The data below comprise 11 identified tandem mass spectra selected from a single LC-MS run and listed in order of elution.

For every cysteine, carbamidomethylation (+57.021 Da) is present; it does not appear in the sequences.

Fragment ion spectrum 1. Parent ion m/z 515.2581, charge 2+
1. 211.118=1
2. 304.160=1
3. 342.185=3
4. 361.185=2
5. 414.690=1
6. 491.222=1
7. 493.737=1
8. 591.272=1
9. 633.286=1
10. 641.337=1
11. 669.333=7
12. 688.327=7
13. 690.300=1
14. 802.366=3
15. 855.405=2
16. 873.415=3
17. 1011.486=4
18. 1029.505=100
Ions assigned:
m/z 304.160: y2 +ER
m/z 361.185: y3 +G
m/z 591.272: y5 +TE
m/z 688.327: y6 +P
m/z 802.366: y7 +N
m/z 342.185: b3 +ARN
m/z 669.333: b6 +PTE
m/z 855.405: b8 +GE
m/z 211.118: b2-17
m/z 641.337: a6
m/z 1029.505: prec
Putative peptide: ARNPTEGER
Match confidence: 0.99

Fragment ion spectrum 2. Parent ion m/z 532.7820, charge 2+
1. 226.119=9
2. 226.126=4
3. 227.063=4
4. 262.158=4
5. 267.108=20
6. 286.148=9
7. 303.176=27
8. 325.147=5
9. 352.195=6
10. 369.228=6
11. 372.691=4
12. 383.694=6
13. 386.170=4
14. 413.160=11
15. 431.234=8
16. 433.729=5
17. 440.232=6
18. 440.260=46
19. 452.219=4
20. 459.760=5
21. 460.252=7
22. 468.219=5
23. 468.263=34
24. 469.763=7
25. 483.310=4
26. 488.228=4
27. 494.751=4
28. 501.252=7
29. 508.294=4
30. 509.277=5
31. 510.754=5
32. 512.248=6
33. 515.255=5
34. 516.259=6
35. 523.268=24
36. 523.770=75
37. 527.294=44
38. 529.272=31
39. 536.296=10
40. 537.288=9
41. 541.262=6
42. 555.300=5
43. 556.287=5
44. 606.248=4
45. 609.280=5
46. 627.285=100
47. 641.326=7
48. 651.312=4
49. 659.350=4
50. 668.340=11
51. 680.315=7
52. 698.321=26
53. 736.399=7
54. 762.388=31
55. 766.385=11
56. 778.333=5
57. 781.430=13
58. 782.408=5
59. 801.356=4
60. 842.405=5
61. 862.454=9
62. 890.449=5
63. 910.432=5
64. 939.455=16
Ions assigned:
m/z 303.176: y2 +QR
m/z 529.272: y4 +PE
m/z 468.263: y7^2+ +HLR
m/z 267.108: b2 +EH
m/z 536.296: b4 +LR
m/z 762.388: b6 +PE
m/z 890.449: b7 +Q
m/z 286.148: y2-17
m/z 512.248: y4-17
m/z 668.340: y5-17
m/z 781.430: y6-17
m/z 372.691: b6-18^2+
m/z 352.195: a3
m/z 508.294: a4
m/z 862.454: a7
m/z 523.770: prec-18^2+
Putative peptide: EHLRPEQR
Match confidence: 0.95
Likely interfering peptide: GSRPNDAPPR [z=2] - y4 440.260, b6 627.285, b7 698.321, y7 766.385

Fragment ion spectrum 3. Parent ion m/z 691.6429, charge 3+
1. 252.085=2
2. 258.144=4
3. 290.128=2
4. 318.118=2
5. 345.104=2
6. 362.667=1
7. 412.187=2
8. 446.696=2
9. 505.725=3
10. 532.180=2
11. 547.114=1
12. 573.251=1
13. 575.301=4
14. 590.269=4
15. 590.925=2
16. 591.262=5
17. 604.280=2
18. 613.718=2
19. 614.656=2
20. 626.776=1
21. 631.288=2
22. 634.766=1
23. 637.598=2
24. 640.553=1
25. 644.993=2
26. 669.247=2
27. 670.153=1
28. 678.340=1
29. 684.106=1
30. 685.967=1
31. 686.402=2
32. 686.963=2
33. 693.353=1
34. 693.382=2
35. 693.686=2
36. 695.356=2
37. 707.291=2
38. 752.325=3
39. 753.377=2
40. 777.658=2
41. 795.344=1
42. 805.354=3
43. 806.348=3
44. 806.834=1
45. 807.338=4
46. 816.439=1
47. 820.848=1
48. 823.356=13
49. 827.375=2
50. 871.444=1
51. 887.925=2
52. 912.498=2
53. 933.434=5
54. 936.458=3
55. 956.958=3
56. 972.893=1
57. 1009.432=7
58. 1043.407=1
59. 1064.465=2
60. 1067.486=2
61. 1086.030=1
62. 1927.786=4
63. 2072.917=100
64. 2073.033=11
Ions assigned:
m/z 575.301: y4
m/z 805.354: y6 +DD
m/z 933.434: y7 +K
m/z 1064.465: y8 +M
m/z 752.325: b6
m/z 823.356: b7 +A
m/z 412.187: b7^2+
m/z 1009.432: b8 +W
m/z 806.834: b13^2+
m/z 258.144: y2-17
m/z 685.967: prec-17^3+
m/z 2072.917: prec
Putative peptide: TRTDDYAWMKDDNWQK
Match confidence: 0.90

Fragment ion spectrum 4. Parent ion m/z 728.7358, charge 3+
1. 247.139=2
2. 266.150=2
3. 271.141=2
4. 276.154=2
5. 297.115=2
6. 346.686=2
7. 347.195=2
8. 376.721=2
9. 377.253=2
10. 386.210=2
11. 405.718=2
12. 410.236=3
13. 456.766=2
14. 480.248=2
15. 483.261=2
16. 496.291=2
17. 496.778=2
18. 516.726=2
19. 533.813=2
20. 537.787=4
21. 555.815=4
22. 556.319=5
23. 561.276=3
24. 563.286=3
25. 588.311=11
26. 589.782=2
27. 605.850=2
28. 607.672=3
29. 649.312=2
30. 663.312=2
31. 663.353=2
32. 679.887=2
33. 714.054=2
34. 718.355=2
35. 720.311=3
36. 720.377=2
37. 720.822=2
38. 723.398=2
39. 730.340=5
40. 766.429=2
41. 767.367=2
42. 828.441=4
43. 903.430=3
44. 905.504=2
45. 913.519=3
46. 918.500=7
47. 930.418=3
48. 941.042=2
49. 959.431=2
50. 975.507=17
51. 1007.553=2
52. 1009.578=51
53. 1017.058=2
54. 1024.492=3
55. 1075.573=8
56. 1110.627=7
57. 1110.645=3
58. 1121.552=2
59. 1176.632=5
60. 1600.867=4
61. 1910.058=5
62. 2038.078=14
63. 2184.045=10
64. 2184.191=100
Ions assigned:
m/z 276.154: y2 +EK
m/z 347.195: y3 +A
m/z 456.766: y8^2+
m/z 1009.578: y9 +P
m/z 1110.627: y10 +T
m/z 555.815: y10^2+
m/z 561.276: b5
m/z 828.441: b8 +PAV
m/z 975.507: b9 +F
m/z 537.787: b10^2+ +V
m/z 588.311: b11^2+ +T
m/z 2038.078: b19
m/z 496.291: y9-18^2+
m/z 496.778: y9-17^2+
m/z 405.718: b8-18^2+
m/z 663.353: b13-18^2+
m/z 2184.191: prec
m/z 556.319: y10^2+ isotope
Putative peptide: GPSYRPAVFVTPAQRPIAEK
Match confidence: 0.90

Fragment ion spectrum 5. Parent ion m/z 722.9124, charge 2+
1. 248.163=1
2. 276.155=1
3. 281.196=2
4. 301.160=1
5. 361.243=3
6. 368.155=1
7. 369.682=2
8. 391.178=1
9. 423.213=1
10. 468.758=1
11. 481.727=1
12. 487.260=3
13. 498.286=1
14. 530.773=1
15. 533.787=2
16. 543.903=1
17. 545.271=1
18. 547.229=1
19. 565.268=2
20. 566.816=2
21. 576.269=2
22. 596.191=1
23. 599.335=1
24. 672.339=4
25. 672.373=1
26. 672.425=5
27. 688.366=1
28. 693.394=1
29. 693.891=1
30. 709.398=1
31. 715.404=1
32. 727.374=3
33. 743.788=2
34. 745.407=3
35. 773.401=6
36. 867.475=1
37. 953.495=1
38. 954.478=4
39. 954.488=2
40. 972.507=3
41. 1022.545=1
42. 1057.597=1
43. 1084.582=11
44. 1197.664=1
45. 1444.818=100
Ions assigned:
m/z 248.163: y2 +TK
m/z 361.243: y3 +L
m/z 672.425: y6 +PTI
m/z 672.339: b6
m/z 773.401: b7 +T
m/z 1084.582: b10 +PTI
m/z 1197.664: b11 +L
m/z 599.335: b11^2+
m/z 953.495: b9-18
m/z 954.478: b9-17
m/z 533.787: b10-18^2+
m/z 1444.818: prec
Putative peptide: RPLSSMTPTILTK
Match confidence: 0.90

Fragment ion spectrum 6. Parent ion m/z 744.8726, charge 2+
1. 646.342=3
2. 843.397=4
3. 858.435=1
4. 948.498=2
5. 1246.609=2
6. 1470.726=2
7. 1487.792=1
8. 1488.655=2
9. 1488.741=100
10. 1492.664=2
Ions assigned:
m/z 646.342: y4
m/z 858.435: y6 +PD
m/z 1246.609: y9 +TMR
m/z 843.397: b7
m/z 1488.741: prec
Putative peptide: LETMRPDWWVR
Match confidence: 0.90

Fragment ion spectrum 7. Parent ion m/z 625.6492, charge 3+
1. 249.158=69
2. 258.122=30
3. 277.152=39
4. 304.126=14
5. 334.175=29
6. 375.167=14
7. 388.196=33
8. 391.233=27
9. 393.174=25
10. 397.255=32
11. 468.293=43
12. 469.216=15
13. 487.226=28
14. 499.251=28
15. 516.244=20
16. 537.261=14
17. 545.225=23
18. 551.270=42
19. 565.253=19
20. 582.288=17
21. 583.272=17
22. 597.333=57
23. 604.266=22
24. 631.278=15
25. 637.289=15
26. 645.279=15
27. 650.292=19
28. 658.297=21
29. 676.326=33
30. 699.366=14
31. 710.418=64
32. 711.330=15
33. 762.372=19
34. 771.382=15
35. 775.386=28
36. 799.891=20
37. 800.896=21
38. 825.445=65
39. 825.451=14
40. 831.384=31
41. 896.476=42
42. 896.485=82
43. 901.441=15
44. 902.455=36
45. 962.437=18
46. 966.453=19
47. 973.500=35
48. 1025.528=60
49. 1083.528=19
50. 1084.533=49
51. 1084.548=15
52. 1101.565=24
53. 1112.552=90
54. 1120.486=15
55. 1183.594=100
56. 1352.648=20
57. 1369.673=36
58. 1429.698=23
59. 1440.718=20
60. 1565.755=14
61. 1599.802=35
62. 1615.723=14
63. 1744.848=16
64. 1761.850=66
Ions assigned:
m/z 397.255: y3 +HLK
m/z 468.293: y4 +A
m/z 597.333: y5 +E
m/z 710.418: y6 +L
m/z 825.445: y7 +D
m/z 896.485: y8 +A
m/z 1025.528: y9 +E
m/z 1112.552: y10 +S
m/z 1183.594: y11 +A
m/z 1369.673: y12 +W
m/z 1440.718: y13 +A
m/z 771.382: y14^2+ +T
m/z 799.891: y15^2+ +G
m/z 1761.850: y16 +Y
m/z 277.152: b2 +IY
m/z 334.175: b3 +G
m/z 1615.723: b15
m/z 1352.648: y12-17
m/z 676.326: y12-18^2+
m/z 762.372: y14-18^2+
m/z 249.158: a2
m/z 258.122: AW internal
m/z 393.174: YGTA internal
Putative peptide: IYGTAWASEADLEAHLK
Match confidence: 0.99

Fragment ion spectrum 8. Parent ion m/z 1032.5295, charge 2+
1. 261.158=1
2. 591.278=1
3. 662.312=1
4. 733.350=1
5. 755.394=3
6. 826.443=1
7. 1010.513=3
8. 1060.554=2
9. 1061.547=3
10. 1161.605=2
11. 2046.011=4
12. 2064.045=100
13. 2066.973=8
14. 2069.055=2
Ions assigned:
m/z 826.443: y8
m/z 1060.554: y10 +PH
m/z 1161.605: y11 +T
m/z 591.278: b5
m/z 662.312: b6 +A
m/z 733.350: b7 +A
m/z 2064.045: prec
Putative peptide: SDLFQAAGLTPHAPSPLADR
Match confidence: 0.90

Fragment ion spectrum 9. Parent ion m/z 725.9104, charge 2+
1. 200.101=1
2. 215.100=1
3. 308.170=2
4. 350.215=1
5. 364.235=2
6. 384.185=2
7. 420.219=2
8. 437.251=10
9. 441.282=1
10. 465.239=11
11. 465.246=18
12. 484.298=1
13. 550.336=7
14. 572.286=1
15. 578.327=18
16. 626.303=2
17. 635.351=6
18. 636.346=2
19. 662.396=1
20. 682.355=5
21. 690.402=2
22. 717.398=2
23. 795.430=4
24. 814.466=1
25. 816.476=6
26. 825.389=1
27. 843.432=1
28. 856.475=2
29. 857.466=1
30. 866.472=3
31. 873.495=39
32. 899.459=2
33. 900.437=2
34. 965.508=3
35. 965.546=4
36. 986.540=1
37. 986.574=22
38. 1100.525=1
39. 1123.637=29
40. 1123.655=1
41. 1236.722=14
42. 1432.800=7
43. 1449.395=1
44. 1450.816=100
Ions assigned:
m/z 662.396: y6
m/z 816.476: y8 +PG
m/z 873.495: y9 +G
m/z 437.251: y9^2+
m/z 986.574: y10 +I
m/z 1123.637: y11 +H
m/z 1236.722: y12 +L
m/z 215.100: b2 +DV
m/z 465.246: b4 +LH
m/z 578.327: b5 +I
m/z 635.351: b6 +G
m/z 441.282: y4-17
m/z 856.475: y9-17
m/z 550.336: a5
m/z 717.398: prec-17^2+
m/z 1450.816: prec
m/z 308.170: HIG internal
m/z 364.235: LHI internal
Putative peptide: DVLHIGPGGFGLLR
Match confidence: 0.90

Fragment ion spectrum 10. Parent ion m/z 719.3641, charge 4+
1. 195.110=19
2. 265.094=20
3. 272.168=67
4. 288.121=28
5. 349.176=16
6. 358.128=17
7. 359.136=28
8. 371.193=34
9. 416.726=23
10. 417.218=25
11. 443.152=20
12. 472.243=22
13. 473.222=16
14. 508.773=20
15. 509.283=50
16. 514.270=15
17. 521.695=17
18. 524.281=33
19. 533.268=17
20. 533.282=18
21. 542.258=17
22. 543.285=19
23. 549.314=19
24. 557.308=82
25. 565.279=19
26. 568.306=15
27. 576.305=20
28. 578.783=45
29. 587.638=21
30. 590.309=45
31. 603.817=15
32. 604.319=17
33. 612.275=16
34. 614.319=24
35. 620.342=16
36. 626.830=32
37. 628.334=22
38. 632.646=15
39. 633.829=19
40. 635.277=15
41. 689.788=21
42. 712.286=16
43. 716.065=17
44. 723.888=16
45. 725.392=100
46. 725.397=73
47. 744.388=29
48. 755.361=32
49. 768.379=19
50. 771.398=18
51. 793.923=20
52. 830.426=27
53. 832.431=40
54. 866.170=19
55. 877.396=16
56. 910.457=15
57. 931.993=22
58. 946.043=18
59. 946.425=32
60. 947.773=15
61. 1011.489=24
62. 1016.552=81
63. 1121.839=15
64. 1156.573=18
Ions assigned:
m/z 272.168: y2 +PR
m/z 557.308: y5 +GLD
m/z 628.334: y6 +A
m/z 725.392: y7 +P
m/z 1011.489: y10 +GND
m/z 633.829: y13^2+ +LAA
m/z 549.314: b6
m/z 832.431: b9 +PAD
m/z 416.726: b9^2+
m/z 1016.552: b11 +LA
m/z 508.773: b11^2+
m/z 590.309: b12^2+ +Y
m/z 768.379: y16-18^2+
m/z 288.121: ASE internal
m/z 371.193: ADLA internal
Putative peptide: AVAVHAPADLAYAASEALAAGNDPAGLDPR
Match confidence: 0.90

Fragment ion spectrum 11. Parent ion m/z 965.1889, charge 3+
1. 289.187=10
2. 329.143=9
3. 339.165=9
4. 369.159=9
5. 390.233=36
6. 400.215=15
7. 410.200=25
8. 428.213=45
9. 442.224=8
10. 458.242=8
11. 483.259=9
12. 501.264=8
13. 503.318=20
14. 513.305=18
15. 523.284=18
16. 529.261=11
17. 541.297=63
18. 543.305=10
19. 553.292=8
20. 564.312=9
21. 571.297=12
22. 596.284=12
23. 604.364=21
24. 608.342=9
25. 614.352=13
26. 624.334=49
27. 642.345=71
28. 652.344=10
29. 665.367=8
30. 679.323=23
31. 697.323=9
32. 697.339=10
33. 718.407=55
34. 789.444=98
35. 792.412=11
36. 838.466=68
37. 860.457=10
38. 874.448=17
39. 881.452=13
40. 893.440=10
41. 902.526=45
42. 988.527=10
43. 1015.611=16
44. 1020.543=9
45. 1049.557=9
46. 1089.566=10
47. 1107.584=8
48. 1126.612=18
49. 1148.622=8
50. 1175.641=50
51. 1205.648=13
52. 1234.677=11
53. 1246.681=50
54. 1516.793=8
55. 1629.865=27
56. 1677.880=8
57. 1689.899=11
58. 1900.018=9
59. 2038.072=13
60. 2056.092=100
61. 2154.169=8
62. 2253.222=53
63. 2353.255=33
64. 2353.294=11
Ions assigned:
m/z 289.187: y3 +AAK
m/z 390.233: y4 +T
m/z 503.318: y5 +L
m/z 604.364: y6 +T
m/z 718.407: y7 +N
m/z 789.444: y8 +A
m/z 902.526: y9 +L
m/z 1015.611: y10 +L
m/z 1175.641: y11 +C
m/z 1246.681: y12 +A
m/z 2056.092: y21
m/z 1126.612: y23^2+ +PV
m/z 2353.255: y24 +T
m/z 428.213: b5
m/z 541.297: b6 +I
m/z 642.345: b7 +T
m/z 838.466: b9 +PV
m/z 1049.557: b12 +PGG
m/z 1148.622: b13 +V
m/z 1205.648: b14 +G
m/z 2038.072: y21-18
m/z 339.165: b4-18
m/z 410.200: b5-18
m/z 523.284: b6-18
m/z 624.334: b7-18
m/z 1516.793: b17-18
m/z 1629.865: b18-18
m/z 400.215: a5
m/z 513.305: a6
m/z 614.352: a7
m/z 458.242: IACL internal
Putative peptide: EVAGAITPVPGGVGPMTIACLLANTLTAAK
Match confidence: 0.99

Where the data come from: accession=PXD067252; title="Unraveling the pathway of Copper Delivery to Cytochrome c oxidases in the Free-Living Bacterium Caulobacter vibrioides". This one is from Caulobacter vibrioides NA1000. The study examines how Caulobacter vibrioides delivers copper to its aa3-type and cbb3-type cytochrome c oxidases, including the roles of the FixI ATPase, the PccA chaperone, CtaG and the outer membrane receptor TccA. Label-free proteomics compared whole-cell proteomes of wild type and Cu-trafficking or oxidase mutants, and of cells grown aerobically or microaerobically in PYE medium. Recorded for this sample: strain: NA1000; material: whole cells. Digested with trypsin. Acquisition instrument: timsTOF Pro.